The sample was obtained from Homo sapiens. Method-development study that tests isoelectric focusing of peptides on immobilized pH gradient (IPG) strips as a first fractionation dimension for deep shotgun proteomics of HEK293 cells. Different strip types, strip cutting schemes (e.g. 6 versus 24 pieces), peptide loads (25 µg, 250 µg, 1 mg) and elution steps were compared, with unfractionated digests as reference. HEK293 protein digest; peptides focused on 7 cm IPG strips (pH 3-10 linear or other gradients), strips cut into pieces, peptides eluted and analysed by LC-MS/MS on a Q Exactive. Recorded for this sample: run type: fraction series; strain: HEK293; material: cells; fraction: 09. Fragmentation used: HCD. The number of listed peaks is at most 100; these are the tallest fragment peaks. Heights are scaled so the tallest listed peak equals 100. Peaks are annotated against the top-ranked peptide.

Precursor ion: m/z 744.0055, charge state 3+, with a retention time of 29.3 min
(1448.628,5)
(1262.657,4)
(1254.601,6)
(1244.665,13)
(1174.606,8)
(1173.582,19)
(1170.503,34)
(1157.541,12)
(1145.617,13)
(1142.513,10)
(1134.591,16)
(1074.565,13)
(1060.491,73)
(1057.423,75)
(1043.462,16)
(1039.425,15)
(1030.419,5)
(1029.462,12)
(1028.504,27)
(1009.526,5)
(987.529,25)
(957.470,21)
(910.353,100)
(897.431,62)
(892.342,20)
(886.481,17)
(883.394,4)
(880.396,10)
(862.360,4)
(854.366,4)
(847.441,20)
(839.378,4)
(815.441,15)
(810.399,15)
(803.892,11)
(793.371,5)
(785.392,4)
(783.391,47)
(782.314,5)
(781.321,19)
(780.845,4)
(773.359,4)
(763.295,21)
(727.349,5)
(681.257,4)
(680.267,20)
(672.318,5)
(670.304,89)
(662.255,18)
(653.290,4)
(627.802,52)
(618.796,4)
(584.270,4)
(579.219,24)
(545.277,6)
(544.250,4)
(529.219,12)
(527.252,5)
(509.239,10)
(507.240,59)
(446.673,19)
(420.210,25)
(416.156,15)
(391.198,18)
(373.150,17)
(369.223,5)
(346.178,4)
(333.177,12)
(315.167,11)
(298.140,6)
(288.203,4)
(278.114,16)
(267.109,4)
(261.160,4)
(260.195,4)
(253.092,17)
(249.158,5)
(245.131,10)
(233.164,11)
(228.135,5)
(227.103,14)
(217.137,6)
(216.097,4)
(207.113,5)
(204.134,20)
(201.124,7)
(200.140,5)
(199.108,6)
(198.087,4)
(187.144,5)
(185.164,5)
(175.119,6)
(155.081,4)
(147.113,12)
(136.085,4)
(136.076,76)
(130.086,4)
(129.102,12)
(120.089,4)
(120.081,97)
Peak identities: immonium F at 120.081, y1-H2O at 129.102, y1-NH3 at 130.086, immonium Y at 136.076, y1 at 147.113, internal NL-CO at 200.140, y2 at 204.134, internal NL at 228.135, internal FL-CO at 233.164, b2 at 253.092, internal FL at 261.160, internal YN at 278.114, y3-H2O at 315.167, y3 at 333.177, internal LYN at 391.198, b3 at 416.156, y4 at 420.210, b7-H2O++ at 446.673, y5 at 507.240, b8++ at 529.219, b4 at 579.219, b5-H2O at 662.255, y6 at 670.304, b5 at 680.267, b6-H2O at 763.295, b12++ at 780.845, b6 at 781.321, y7 at 783.391, y8-NH3 at 880.396, b7-H2O at 892.342, y8 at 897.431, b7 at 910.353, b8-H2O at 1039.425, y9-NH3 at 1043.462, b8 at 1057.423, y9 at 1060.491, a9 at 1142.513, b9 at 1170.503, y10 at 1173.582
Peptide matches:
1. HDYYTTEFLYNLYSSEGK (99%)
Mods: none
Chemical formula: C103H140N22O34
Theoretical neutral mass: 2228.9902 Da
Error: +2.0 ppm
Backbone bonds with an ion: 16 of 17
Source protein: ATP-dependent 6-phosphofructokinase, liver type (PFKL, P17858)
Protein positions: 631-648
Species: Homo sapiens